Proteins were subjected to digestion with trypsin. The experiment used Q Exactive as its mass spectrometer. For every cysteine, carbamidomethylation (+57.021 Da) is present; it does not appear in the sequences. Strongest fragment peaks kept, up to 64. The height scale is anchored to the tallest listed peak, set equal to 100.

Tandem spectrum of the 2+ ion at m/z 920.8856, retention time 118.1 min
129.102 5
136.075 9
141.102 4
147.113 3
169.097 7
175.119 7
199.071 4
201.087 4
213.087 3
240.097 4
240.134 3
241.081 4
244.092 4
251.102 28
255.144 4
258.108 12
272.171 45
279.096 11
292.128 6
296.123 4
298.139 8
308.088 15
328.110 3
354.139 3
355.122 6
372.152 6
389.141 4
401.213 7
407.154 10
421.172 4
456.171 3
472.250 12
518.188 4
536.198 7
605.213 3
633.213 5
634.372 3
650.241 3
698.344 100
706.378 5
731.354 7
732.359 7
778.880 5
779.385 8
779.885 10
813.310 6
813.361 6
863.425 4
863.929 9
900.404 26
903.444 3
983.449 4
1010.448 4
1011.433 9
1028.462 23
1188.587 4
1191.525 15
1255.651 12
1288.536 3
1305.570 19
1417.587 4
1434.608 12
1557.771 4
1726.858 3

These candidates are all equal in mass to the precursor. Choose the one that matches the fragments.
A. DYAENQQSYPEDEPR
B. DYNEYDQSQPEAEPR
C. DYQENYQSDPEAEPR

C; DYQENYQSDPEAEPR. For the b and y ions, the match counts are 4 for A, 6 for B and 15 for C.

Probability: 99%
Ions assigned: 136.08 -> imm Y, 175.12 -> y1, 201.09 -> int(EA), 213.09 -> int(DP), 240.10 -> int(QE-H2O), 244.09 -> int(EN), 251.10 -> a2, 255.14 -> y2-NH3, 258.11 -> int(QE), 272.17 -> y2, 279.10 -> b2, 292.13 -> int(YQ), 298.14 -> int(PEA), 354.14 -> int(QEN-H2O), 372.15 -> int(QEN), 389.14 -> b3-H2O, 401.21 -> y3, 407.15 -> b3, 421.17 -> int(YQE), 472.25 -> y4, 518.19 -> b4-H2O, 536.20 -> b4, 633.21 -> b5-NH3, 650.24 -> b5, 698.34 -> y6, 813.31 -> b6, 900.40 -> y8, 1010.45 -> y9-H2O, 1011.43 -> y9-NH3, 1028.46 -> y9, 1191.53 -> y10, 1288.54 -> y11-NH3, 1305.57 -> y11, 1417.59 -> y12-NH3, 1434.61 -> y12